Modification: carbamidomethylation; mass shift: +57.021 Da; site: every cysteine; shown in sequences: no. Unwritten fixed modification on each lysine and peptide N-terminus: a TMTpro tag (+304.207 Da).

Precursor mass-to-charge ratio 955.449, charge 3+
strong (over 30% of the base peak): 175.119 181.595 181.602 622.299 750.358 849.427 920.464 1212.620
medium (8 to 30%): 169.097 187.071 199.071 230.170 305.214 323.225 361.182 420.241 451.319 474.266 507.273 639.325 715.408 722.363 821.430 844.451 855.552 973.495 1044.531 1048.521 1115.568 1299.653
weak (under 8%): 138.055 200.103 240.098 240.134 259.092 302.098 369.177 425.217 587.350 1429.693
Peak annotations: 169.097 -> PA internal | 175.119 -> y1+ | 187.071 -> GE internal | 200.103 -> AQ internal | 240.134 -> PAA internal | 259.092 -> EE internal | 302.098 -> DGE internal | 305.214 -> tag ion | 361.182 -> y3+ | 369.177 -> PAAE internal | 420.241 -> b1+ | 474.266 -> y4+ | 507.273 -> b2+ | 587.350 -> y5+ | 622.299 -> b3+ | 715.408 -> y6+ | 722.363 -> a4+ | 750.358 -> b4+ | 821.430 -> a5+ | 844.451 -> y7+ | 849.427 -> b5+ | 920.464 -> b6+ | 973.495 -> y8+ | 1044.531 -> y9+ | 1048.521 -> b7+ | 1115.568 -> y10+ | 1212.620 -> y11+ | 1299.653 -> y12+
Peptide call: DSDQVAQSDGEESPAAEEQLLGER [99%]
Calculated monoisotopic mass: 2863.3280 Da; Bond coverage: 18 of 23; Protein match: Protein transport protein Sec31A (Sec31a, Q3UPL0); Location: 519-542; Measured neutral mass: 2863.325 Da

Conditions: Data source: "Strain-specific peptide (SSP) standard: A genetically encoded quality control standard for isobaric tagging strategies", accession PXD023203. This one is from Mus musculus. Recorded for this sample: material: liver; mixed channels: liver from 8 mouse strains (129S1/SvImJ, A/J, C57BL/6J, CAST/EiJ, NOD/ShiLtJ, NZO/HlLtJ, PWK/PhJ, WSB/EiJ). Digestion of the proteins employed trypsin. Which instrument and fragmentation? Orbitrap Eclipse and HCD.